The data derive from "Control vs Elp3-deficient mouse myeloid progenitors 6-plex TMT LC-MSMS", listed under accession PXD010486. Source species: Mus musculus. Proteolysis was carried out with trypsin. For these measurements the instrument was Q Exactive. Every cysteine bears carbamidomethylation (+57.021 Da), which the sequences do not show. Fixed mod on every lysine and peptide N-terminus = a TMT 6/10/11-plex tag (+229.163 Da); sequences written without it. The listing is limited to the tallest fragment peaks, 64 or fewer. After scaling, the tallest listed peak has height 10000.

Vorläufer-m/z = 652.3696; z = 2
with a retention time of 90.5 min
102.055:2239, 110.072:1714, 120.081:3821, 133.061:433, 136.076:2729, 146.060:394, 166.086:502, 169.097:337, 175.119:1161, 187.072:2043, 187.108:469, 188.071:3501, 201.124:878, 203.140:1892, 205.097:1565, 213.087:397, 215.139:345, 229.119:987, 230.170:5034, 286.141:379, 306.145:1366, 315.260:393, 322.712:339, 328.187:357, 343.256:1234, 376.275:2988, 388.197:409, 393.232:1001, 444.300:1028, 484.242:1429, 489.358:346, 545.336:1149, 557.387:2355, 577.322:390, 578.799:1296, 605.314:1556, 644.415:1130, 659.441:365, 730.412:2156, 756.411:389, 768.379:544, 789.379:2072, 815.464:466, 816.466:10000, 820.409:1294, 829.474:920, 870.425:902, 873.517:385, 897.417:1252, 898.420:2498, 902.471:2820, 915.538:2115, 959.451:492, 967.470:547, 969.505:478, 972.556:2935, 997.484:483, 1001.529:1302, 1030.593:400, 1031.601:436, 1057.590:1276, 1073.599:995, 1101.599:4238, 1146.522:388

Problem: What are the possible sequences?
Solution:
#1 LTLSGDVGELA | 99%

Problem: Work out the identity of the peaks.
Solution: 816.466 [b_6], 230.170 [cleaved tag], 1101.599 [b_9], 972.556 [b_8], 557.387 [b_3], 102.055 [imm E], 915.538 [b_7], 203.140 [y_2], 343.256 [b_1], 644.415 [b_4], 444.300 [b_2], 1073.599 [a_9], 315.260 [a_1], 286.141 [int VGE]

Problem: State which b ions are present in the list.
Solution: b1, b2, b3, b4, b6, b7, b8 and b9.

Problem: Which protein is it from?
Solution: Fermitin family homolog 3 (Fermt3, Q8K1B8), residues 304 to 314.

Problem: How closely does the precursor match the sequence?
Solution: Since the calculated m/z is 652.3690, the error works out to +1.0 ppm.